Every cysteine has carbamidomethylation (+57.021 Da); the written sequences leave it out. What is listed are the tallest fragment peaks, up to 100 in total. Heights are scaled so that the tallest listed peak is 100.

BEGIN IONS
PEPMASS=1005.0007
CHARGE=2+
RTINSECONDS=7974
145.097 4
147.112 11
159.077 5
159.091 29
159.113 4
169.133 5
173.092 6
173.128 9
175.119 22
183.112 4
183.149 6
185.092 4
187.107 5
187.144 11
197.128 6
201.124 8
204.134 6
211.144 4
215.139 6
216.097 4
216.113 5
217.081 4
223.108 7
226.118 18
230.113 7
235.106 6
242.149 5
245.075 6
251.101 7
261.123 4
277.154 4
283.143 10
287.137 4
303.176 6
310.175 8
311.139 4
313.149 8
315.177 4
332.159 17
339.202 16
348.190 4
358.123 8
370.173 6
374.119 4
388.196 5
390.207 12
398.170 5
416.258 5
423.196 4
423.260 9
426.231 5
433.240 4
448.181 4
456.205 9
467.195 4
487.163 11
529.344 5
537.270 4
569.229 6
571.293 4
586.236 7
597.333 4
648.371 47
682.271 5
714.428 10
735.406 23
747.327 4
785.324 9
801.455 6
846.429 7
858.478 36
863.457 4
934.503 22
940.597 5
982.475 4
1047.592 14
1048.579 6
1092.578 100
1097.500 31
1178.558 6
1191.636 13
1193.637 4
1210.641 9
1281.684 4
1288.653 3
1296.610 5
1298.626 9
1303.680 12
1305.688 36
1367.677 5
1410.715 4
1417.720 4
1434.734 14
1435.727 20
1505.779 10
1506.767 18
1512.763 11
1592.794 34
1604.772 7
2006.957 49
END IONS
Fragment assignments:
ion	m/z
y1	147.112
y2	310.175
y3	423.260
y5	648.371
y6	735.406
y7	863.457
y8	934.503
y9	1047.592
y10	1210.641
y11	1281.684
y14	1512.763
b2	187.107
y7-NH3	846.429
y10-NH3	1193.637
b3-H2O	332.159
a2	159.113
Rank 1: VSYFSGSAYLAQSPQLYK
Probability: 0.99
PTMs: none
Chemical formula: C94H137N21O28
Calculated monoisotopic mass: 2007.9942 Da
Explained intensity: 19%
Stretches of unproven order: V1-S2, Y3-F4, S5-S7, P14-Q15
Another precursor seems to contribute: TAGWSAENVSFGSGGALLQR/2 at m/z 1004.50, with b2 173.092, y1 175.119, b3 230.113, y2 303.176, y3 416.258, y4 529.344, y7 714.428, y8 801.455, y9 858.478, y11 1092.578, y13 1305.688, y14 1434.734, y16 1592.794

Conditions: The sample originates from Schistosoma mansoni. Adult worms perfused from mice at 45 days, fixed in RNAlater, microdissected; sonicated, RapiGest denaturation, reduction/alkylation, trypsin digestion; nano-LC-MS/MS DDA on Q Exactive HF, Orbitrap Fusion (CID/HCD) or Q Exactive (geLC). Recorded for this sample: material: male head; time: adult, 45 days after mouse infection; sex: male. The sample was digested using trypsin.